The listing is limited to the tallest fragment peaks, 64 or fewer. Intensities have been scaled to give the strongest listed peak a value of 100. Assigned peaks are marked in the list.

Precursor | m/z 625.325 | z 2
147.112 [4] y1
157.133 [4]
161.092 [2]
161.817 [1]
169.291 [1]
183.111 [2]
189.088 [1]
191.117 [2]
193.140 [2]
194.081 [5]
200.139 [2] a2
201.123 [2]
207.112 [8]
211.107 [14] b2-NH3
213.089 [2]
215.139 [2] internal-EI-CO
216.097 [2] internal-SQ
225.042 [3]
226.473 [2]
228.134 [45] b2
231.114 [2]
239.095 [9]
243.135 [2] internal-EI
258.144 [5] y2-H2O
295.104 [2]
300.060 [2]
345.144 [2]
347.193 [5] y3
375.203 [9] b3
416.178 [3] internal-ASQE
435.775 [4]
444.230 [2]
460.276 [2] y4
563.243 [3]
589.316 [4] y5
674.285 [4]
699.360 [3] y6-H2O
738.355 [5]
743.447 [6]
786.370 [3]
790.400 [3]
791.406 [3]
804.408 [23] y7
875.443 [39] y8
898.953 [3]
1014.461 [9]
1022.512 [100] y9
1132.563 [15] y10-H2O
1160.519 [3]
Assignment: VQFASQEIAEK
Confidence in the match: 0.50
Alternatives: VQFASQELAEK, probability 0.50
These differ only by I and L, which have the same mass.
Observed mass: 1248.635 Da

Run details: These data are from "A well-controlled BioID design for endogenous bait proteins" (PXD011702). Sample organism: Homo sapiens. The sample: strain: HCT116; material: cells; treatment: doxorubicin and biotin; dose: doxorubicin 1 µM; biotin 50 µM; time: 24 h; medium: McCoy's 5A with dialyzed FBS; extract: streptavidin enrichment of biotinylated proteins. The protease here was trypsin. MS/MS acquired on Q Exactive. The software merged each recognised isotope cluster into one peak at charge 1.